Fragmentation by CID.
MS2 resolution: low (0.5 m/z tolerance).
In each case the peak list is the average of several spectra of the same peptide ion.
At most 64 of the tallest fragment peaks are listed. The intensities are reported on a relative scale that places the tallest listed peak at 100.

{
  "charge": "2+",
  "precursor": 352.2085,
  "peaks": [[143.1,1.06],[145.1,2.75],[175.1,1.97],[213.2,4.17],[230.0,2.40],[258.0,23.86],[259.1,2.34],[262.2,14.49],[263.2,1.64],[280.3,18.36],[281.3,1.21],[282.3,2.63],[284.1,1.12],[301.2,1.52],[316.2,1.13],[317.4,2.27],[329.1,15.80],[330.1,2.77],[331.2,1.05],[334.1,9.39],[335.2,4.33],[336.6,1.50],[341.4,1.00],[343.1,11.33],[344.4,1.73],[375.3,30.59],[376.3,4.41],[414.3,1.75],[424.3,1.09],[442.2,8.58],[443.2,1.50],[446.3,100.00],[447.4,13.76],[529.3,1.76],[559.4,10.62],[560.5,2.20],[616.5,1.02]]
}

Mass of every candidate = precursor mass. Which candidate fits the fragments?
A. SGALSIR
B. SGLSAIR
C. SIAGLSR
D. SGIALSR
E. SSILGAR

Candidate D.

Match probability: 99%
Peak identities: 262.2 = y(2) | 375.3 = y(3) | 446.3 = y(4) | 559.4 = y(5) | 280.3 = y(5)++ | 145.1 = b(2) | 258.0 = b(3) | 329.1 = b(4) | 442.2 = b(5) | 343.1 = precursor-H2O++ | 376.3 = y(3) 13C | 443.2 = b(5) 13C | 447.4 = y(4) 13C | 560.5 = y(5) 13C